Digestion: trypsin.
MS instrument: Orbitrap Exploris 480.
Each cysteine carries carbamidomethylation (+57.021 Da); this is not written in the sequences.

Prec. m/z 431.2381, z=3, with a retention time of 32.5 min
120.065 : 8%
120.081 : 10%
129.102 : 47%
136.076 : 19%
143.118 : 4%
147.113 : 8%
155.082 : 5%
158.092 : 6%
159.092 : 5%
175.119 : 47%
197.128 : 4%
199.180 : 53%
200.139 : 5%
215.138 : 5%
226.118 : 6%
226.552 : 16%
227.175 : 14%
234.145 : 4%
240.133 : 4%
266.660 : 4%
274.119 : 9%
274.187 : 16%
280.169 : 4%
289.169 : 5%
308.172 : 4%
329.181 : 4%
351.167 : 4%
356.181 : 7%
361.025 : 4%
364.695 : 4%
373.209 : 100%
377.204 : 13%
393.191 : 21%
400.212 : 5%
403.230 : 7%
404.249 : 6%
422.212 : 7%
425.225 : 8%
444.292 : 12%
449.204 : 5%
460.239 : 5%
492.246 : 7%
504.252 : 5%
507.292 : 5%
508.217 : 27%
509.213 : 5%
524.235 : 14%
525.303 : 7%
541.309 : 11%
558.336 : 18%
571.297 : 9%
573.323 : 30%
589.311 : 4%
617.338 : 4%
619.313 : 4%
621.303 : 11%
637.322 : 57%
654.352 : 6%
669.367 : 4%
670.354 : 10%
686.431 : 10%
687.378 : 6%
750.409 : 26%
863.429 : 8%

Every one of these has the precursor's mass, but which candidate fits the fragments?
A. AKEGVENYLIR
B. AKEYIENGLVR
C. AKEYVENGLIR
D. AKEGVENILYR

The answer is B, AKEYIENGLVR. Tally of matched b and y ions: 3 for A, 8 for B, 4 for C and 3 for D.

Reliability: 99%
Annotated peaks: 136.076 imm. Y, 158.092 y1-NH3, 175.119 y1, 200.139 b2, 274.187 y2, 329.181 b3, 444.292 y4, 492.246 b4, 541.309 y5-NH3, 558.336 y5, 669.367 y6-H2O, 670.354 y6-NH3, 687.378 y6